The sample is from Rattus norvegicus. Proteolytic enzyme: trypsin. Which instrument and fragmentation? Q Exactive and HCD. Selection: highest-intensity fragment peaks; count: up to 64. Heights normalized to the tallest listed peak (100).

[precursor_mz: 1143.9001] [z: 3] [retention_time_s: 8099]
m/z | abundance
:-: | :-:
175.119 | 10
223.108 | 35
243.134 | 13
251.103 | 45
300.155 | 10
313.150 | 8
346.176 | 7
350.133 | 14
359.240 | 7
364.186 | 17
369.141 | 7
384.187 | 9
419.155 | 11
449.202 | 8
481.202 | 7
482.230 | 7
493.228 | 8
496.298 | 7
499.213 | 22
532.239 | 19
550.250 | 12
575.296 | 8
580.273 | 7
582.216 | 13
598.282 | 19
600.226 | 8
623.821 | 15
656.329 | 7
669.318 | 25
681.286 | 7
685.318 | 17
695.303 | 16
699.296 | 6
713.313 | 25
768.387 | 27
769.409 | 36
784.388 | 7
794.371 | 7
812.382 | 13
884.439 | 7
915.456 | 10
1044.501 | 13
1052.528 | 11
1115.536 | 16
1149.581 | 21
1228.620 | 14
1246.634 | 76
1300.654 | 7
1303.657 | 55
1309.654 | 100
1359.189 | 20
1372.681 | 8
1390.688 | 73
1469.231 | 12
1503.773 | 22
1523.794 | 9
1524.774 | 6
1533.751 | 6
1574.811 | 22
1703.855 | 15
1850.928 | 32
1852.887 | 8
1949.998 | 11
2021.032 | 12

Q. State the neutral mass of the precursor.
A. It is 3428.678 Da, since (m/z − 1.00728) × 3 gives that value.

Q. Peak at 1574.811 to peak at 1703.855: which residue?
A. Gap of 129.044 observed, consistent with residue mass 129.043 for glutamate (E).

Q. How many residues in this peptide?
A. A total of 32 residues.

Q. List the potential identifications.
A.
1. SYIEGYVPSQADVAVFEAISGPPPADLC(cam)HALR (99%)

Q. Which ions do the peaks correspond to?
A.
- 175.119: y(1)
- 223.108: a(2)
- 243.134: int(IE)
- 251.103: b(2)
- 300.155: int(IEG)
- 313.150: int(PSQ)
- 346.176: b(3)-H2O
- 350.133: int(EGY)
- 359.240: y(3)
- 364.186: b(3)
- 384.187: int(PSQA)
- 449.202: int(EGYV)
- 493.228: b(4)
- 496.298: y(4)
- 499.213: int(PSQAD)
- 532.239: b(5)-H2O
- 550.250: b(5)
- 575.296: y(10) 2+
- 598.282: int(PSQADV)
- 623.821: y(11) 2+
- 656.329: y(5)
- 685.318: a(6)
- 695.303: b(6)-H2O
- 713.313: b(6)
- 769.409: y(6)
- 784.388: a(7)
- 794.371: b(7)-H2O
- 812.382: b(7)
- 884.439: y(7)
- 1052.528: y(9)
- 1149.581: y(10)
- 1228.620: y(11)-H2O
- 1246.634: y(11)
- 1300.654: y(25)-H2O 2+
- 1303.657: y(12)
- 1309.654: y(25) 2+
- 1359.189: y(26) 2+
- 1372.681: y(13)-H2O
- 1390.688: y(13)
- 1469.231: y(28) 2+
- 1503.773: y(14)
- 1533.751: y(29) 2+
- 1574.811: y(15)
- 1703.855: y(16)
- 1850.928: y(17)
- 1949.998: y(18)
- 2021.032: y(19)

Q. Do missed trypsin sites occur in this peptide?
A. Zero missed sites.

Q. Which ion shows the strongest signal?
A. The peak at m/z 1309.654 is y(25) 2+: the last 25 residues (PSQADVAVFEAISGPPPADLCHALR), charge 2+.

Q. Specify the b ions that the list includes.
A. b2, b3, b4, b5, b6 and b7.

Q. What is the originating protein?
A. Elongation factor 1-beta (Eef1b2, A6IPG1), residues 23 to 54.